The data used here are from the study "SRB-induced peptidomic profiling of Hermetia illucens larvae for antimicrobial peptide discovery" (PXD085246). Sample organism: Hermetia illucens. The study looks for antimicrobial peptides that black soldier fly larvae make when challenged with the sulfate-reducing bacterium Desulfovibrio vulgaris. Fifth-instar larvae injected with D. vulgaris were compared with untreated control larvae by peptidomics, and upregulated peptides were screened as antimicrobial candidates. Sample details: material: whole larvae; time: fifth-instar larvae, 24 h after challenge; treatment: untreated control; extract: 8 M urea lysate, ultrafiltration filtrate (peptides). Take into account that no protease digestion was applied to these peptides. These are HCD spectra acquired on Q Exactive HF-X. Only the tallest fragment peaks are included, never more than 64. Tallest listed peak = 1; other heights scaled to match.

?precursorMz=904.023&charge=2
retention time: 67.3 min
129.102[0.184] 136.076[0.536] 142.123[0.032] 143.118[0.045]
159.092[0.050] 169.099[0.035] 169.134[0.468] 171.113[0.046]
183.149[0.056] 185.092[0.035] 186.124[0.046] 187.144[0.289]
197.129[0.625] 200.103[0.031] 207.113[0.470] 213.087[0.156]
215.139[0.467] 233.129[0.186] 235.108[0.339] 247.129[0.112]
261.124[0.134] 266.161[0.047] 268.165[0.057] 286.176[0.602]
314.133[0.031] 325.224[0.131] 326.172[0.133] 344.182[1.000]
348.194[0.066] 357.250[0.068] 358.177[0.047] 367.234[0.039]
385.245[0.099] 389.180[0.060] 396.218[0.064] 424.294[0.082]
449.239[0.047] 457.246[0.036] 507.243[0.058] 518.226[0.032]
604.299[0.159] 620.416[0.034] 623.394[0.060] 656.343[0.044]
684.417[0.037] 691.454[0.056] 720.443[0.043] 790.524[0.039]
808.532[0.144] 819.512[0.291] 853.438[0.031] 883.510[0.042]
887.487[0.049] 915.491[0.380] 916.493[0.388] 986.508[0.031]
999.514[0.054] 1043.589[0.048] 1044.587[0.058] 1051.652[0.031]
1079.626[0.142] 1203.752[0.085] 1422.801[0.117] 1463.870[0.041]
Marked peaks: 247.129 y2, 344.182 y3, 507.243 y4, 604.299 y5, 999.514 y9, 1422.801 y13, 215.139 b2, 286.176 b3, 385.245 b4, 808.532 b8, 1203.752 b12, 1463.870 b14, 326.172 y3-H2O, 197.129 b2-H2O, 268.165 b3-H2O, 367.234 b4-H2O, 691.454 b7-H2O, 790.524 b8-H2O, 187.144 a2, 357.250 a4, 143.118 int AV-CO, 171.113 int AV, 200.103 int AQ, 233.129 int PY-CO, 261.124 int PY, 325.224 int PVK, 358.177 int PYP, 389.180 int QPY, 424.294 int VPVK, 457.246 int PYPV, 620.416 int PVKVPV, 656.343 int PVAQPY, 136.076 imm Y
Top candidate: TIAVPVKVPVAQPYPVE (prob. 99%)
Share of listed intensity explained: 60%
Protein: Uncharacterized protein (HERILL_LOCUS8684, A0A7R8URU7)
Protein positions: 242-258
Precursor neutral mass: 1806.031 Da
Order not fixed by the main ion series: T1-I2, P5-V8, P9-Q12, V16-E17